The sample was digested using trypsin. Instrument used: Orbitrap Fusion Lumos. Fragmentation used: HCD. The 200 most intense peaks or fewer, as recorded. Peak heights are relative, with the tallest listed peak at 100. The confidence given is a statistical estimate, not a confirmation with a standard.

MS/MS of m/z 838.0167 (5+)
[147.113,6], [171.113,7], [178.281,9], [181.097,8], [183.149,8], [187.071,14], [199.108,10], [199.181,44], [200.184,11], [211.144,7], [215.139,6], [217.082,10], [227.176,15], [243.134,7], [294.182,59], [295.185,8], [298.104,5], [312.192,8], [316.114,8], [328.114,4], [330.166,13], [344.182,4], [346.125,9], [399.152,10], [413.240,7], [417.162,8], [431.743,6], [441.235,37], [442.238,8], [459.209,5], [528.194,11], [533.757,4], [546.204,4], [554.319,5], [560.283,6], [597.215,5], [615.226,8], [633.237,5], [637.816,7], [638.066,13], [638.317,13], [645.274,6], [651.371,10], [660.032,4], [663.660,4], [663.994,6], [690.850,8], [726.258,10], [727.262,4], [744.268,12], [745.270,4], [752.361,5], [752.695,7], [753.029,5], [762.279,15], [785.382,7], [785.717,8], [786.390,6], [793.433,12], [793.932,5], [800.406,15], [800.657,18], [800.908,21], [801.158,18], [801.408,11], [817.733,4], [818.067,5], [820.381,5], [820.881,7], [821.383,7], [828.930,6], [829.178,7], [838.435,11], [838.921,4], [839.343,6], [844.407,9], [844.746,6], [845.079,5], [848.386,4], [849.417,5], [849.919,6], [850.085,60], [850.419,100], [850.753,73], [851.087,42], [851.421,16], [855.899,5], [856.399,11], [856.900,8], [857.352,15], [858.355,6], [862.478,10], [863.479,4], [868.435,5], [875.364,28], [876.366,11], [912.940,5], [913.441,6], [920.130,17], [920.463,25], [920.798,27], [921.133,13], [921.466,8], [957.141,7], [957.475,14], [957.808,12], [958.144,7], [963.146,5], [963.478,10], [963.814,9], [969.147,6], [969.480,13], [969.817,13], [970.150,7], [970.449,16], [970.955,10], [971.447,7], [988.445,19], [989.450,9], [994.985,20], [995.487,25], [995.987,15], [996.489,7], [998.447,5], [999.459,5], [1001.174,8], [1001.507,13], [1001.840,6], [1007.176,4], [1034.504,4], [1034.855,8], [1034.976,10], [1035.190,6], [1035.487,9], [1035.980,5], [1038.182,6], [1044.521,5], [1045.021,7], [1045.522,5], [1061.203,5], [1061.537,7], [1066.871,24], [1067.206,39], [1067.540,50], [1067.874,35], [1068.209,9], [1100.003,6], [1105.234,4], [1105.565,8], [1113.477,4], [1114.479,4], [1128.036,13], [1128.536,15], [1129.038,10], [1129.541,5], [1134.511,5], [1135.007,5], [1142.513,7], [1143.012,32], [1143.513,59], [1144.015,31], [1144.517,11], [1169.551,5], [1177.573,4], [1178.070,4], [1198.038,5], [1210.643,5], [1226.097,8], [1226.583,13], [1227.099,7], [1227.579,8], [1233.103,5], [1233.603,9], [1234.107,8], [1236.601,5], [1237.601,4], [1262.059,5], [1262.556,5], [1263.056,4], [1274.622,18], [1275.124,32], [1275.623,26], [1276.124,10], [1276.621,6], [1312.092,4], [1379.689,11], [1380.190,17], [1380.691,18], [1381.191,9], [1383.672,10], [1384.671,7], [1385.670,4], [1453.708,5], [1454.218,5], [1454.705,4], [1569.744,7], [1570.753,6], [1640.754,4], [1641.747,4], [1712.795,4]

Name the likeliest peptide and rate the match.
{"ETGEESEIIPTLEPLPPHEVPGHQSVFMNEPRLSDFK": "near certain"}

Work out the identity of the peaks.
mz,ion
147.113,y1
294.182,y2
295.185,y2 isotope
298.104,GEE-H2O internal
312.192,IPT internal
316.114,GEE internal
328.114,EES-H2O internal
330.166,SEI internal
344.182,TLE internal
346.125,EES internal
399.152,b4-H2O
417.162,b4
431.743,y7^2+
441.235,PTLE internal
442.238,PTLE internal isotope
459.209,ESEI internal
528.194,b5-H2O
546.204,b5
560.283,PPHEV internal
615.226,b6-H2O
633.237,b6
651.371,PTLEPL internal
663.660,y17^3+
663.994,y17^3+ isotope
744.268,b7-H2O
745.270,b7-H2O isotope
762.279,b7
785.382,y13^2+
817.733,y21^3+
818.067,y21^3+ isotope
849.417,y14^2+
849.919,y14^2+ isotope
850.085,y22^3+
850.419,y22^3+ isotope
850.753,y22^3+ 2nd isotope
851.087,y22^3+ 3rd isotope
857.352,b8-H2O
858.355,b8-H2O isotope
862.478,y7
863.479,y7 isotope
875.364,b8
876.366,b8 isotope
920.130,y24^3+
920.463,y24^3+ isotope
920.798,y24^3+ 2nd isotope
921.133,y24^3+ 3rd isotope
963.146,y25^3+
963.478,y25^3+ isotope
963.814,y25^3+ 2nd isotope
988.445,b9
989.450,b9 isotope
994.985,y17^2+
995.487,y17^2+ isotope
995.987,y17^2+ 2nd isotope
996.489,y17^2+ 3rd isotope
1044.521,y18^2+
1045.021,y18^2+ isotope
1045.522,y18^2+ 2nd isotope
1066.871,y28^3+
1067.206,y28^3+ isotope
1067.540,y28^3+ 2nd isotope
1067.874,y28^3+ 3rd isotope
1177.573,y20^2+
1178.070,y20^2+ isotope
1226.097,y21^2+
1236.601,y10
1237.601,y10 isotope
1274.622,y22^2+
1275.124,y22^2+ isotope
1275.623,y22^2+ 2nd isotope
1276.124,y22^2+ 3rd isotope
1379.689,y24^2+
1380.190,y24^2+ isotope
1380.691,y24^2+ 2nd isotope
1381.191,y24^2+ 3rd isotope
1383.672,y11
1384.671,y11 isotope
1385.670,y11 2nd isotope

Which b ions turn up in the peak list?
b4, b5, b6, b7, b8 and b9.

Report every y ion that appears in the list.
y1, y2, y7, y10, y11, y13, y14, y17, y18, y20, y21, y22, y24, y25 and y28.

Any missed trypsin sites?
1; cleavage was missed after R32.

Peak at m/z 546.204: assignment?
The m/z 546.204 peak is b5, meaning the first 5 residues (ETGEE), charge 1+.